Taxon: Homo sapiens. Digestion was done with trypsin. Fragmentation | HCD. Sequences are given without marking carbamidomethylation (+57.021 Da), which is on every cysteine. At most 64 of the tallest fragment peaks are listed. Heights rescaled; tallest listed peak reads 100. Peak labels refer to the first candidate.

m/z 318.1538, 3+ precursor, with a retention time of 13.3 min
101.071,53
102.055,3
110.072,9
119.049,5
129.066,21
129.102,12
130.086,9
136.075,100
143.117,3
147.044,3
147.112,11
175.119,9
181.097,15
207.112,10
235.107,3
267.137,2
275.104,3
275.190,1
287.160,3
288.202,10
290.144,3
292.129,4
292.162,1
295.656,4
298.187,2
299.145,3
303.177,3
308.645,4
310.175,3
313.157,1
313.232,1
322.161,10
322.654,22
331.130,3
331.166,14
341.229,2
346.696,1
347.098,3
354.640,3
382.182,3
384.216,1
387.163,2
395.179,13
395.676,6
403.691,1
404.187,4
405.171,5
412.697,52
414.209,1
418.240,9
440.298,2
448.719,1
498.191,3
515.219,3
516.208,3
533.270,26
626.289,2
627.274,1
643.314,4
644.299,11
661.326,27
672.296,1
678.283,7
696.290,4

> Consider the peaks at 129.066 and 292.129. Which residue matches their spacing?
The gap equals 163.063 and corresponds to tyrosine (Y), which has a residue mass of 163.063.

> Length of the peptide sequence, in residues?
Peptide length = 8 residues.

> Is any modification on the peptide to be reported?
None.

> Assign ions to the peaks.
147.112 -> y1, 418.240 -> y3, 533.270 -> y4, 267.137 -> y4²⁺, 661.326 -> y5, 331.166 -> y5²⁺, 412.697 -> y6²⁺, 299.145 -> y7³⁺, 129.066 -> b2, 292.129 -> b3, 129.102 -> y1-H2O, 130.086 -> y1-NH3, 643.314 -> y5-H2O, 644.299 -> y5-NH3, 322.161 -> y5-H2O²⁺, 322.654 -> y5-NH3²⁺, 403.691 -> y6-H2O²⁺, 404.187 -> y6-NH3²⁺, 101.071 -> a2, 207.112 -> int AY-CO, 235.107 -> int AY, 387.163 -> int DRD, 515.219 -> int QDRD, 136.075 -> imm Y

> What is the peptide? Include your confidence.
GAYQDRDK (confident)